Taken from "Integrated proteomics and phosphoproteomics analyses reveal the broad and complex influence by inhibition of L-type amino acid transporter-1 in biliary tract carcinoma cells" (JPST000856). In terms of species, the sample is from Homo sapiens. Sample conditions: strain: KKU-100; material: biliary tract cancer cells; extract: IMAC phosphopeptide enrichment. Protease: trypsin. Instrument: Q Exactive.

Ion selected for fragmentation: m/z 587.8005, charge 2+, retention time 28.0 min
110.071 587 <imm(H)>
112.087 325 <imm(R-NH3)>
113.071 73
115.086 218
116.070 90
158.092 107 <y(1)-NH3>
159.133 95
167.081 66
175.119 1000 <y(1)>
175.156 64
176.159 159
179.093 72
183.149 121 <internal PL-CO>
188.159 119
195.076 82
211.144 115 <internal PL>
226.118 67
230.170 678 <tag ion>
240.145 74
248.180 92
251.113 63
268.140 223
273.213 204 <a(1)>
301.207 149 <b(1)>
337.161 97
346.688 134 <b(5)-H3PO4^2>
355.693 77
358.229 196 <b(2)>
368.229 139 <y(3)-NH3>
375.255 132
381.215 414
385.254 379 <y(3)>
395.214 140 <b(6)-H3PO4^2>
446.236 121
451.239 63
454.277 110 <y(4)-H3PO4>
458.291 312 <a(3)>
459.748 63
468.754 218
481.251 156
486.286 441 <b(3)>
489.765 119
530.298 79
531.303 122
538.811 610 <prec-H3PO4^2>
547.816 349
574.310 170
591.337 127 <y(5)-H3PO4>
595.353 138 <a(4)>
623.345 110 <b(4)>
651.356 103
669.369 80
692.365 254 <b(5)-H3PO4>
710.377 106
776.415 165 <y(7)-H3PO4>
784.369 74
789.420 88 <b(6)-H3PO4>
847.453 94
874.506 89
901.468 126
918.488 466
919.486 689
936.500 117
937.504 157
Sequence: [+229.1629]-AGQHS[+79.9663]PLR (near certain)
Formula: C44[13C]4H81N15[15N]O16P
Intensity explained: 53%
Species: Homo sapiens
Order not shown by the fragments: P6-L7